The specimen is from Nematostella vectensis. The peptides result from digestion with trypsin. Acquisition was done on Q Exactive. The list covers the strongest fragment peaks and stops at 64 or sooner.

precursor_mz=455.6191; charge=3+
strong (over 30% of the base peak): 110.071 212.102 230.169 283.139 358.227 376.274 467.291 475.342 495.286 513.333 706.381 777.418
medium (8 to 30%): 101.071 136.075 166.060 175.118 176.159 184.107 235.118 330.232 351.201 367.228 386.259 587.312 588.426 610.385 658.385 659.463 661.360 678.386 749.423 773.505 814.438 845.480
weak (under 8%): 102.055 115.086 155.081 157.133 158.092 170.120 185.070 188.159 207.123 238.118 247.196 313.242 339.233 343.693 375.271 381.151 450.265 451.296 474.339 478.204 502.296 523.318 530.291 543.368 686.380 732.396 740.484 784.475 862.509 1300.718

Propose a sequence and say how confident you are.
[+229.1629]-QHPNAIVK[+229.1629] (almost certain, 99%)

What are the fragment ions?
376.274 is y1+; 475.342 is y2+; 588.426 is y3+; 659.463 is y4+; 330.232 is y4++; 773.505 is y5+; 358.227 is b1+; 495.286 is b2+; 706.381 is b4+; 777.418 is b5+; 467.291 is a2+; 678.386 is a4+; 749.423 is a5+; 184.107 is internal PN-CO; 207.123 is internal HP-CO; 212.102 is internal PN; 235.118 is internal HP; 283.139 is internal PNA; 101.071 is Q immonium; 110.071 is H immonium; 230.169 is cleaved tag

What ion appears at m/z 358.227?
It is b1+ at m/z 358.227: the first residue (Q), charge 1+.

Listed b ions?
b1, b2, b4 and b5.

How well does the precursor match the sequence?
With a calculated m/z of 455.6187, the error comes to +1.0 ppm.